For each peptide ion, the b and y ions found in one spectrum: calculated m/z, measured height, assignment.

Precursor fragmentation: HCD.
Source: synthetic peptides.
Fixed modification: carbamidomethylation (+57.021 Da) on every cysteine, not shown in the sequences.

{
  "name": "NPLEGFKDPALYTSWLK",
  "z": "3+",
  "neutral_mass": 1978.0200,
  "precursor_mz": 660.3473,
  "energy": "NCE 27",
  "mz_array": [147.11,212.10,260.20,317.68,325.19,399.21,446.28,451.22,454.23,455.76,499.75,511.25,533.31,535.27,539.80,591.81,597.31,634.36,658.32,661.36,673.34,723.87,734.90,763.41,786.41,797.42,827.93,884.47,901.44,910.50,933.00,981.54,1069.53,1078.59,1182.62,1193.62],
  "intensity_array": [8,19,5,1,27,13,5,6,20,11,10,4,15,23,29,21,3,50,5,8,6,2,5,47,2,100,66,35,16,48,6,8,18,24,6,10],
  "assignment": ["y1","b2","y2","y5^2","b3","y6^2","y3","b8^2","b4","y7^2","b9^2","b5","y4","b10^2","y9^2","b11^2","y10^2","y5","b6","y11^2","b12^2","b13^2","y12^2","y13^2","b7","y6","y14^2","y15^2","b8","y7","y16^2","y8","b10","y9","b11","y10"]
}

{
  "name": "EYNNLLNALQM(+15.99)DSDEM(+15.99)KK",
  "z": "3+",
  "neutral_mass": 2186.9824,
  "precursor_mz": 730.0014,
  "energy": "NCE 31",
  "mz_array": [147.11,275.21,293.11,422.24,521.20,551.29,572.24,628.78,634.28,664.30,666.31,721.32,753.34,777.86,834.40,868.37,891.42,948.45,1015.41,1143.47,1256.55,1327.59],
  "intensity_array": [17,9,18,11,9,17,21,24,13,35,4,78,24,100,23,26,18,29,30,24,5,4],
  "assignment": ["y1","y2","b2","y3","b4","y4","y9^2","y10^2","b5","y11^2","y5","y12^2","y6","y13^2","y14^2","y7","y15^2","y16^2","y8","y9","y10","y11"]
}

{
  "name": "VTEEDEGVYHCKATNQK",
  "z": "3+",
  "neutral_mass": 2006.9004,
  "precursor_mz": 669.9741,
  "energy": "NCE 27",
  "mz_array": [138.09,147.11,201.12,275.17,330.17,389.21,425.22,459.21,490.26,493.75,561.30,574.24,575.28,624.81,653.32,689.39,717.84,775.36,839.88,849.42,904.40,954.92,986.48,1149.55,1159.49],
  "intensity_array": [1,1,30,1,2,1,1,2,1,2,2,2,4,2,13,1,11,25,38,2,100,51,2,2,1],
  "assignment": ["y2^2","y1","b2","y2","b3","y3","y7^2","b4","y4","y8^2","y5","b5","y9^2","y10^2","y11^2","y6","y12^2","y13^2","y14^2","y7","y15^2","y16^2","y8","y9","b10"]
}

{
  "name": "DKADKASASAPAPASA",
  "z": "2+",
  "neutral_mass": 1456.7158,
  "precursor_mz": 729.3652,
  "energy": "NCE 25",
  "mz_array": [244.13,248.12,315.17,345.18,416.21,430.19,513.27,521.76,558.29,584.30,605.81,641.33,671.85,684.84,716.36,742.37,874.43,900.44,1028.54,1042.52,1113.55,1143.56,1210.61,1214.60],
  "intensity_array": [7,7,5,9,100,7,4,12,6,45,52,4,8,53,8,6,49,4,3,93,5,5,8,6],
  "assignment": ["b2","y3","b3","y4","y5","b4","y6","b11^2","b5","y7","b13^2","b14^2","y15^2","b15^2","b7","y9","b9","y11","y12","b11","b12","y13","b13","y14"]
}